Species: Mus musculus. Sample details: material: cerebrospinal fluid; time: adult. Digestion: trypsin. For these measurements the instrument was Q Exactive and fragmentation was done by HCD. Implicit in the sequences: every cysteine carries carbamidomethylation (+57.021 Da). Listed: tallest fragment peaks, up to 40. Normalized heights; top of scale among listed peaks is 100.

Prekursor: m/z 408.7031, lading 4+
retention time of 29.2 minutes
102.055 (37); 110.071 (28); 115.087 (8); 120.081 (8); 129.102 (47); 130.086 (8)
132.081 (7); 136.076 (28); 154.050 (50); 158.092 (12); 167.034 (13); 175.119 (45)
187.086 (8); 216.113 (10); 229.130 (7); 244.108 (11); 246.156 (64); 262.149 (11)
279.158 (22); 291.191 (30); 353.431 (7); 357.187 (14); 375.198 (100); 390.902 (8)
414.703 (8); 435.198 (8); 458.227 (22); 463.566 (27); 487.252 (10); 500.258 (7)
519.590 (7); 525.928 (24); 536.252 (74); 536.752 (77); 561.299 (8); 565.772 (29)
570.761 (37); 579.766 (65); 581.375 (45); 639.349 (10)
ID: GWRPSSREDSVEAR
Confidence: 0.90
Elemental formula: C67H106N24O24; Monoisotopic mass: 1630.7812 Da; Share of listed intensity explained: 56%; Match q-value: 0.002; Protein match: Chromogranin-A (Chga, P26339); Precursor neutral mass: 1630.783 Da
Identified fragments:
102.055 → imm. E
158.092 → y1-NH3
175.119 → y1
216.113 → a2
229.130 → y2-NH3
244.108 → b2
246.156 → y2
357.187 → y3-H2O
375.198 → y3
463.566 → y12³⁺
536.252 → b9²⁺
536.752 → b9²⁺ M+1
561.299 → y5
570.761 → b10-H2O²⁺
579.766 → b10²⁺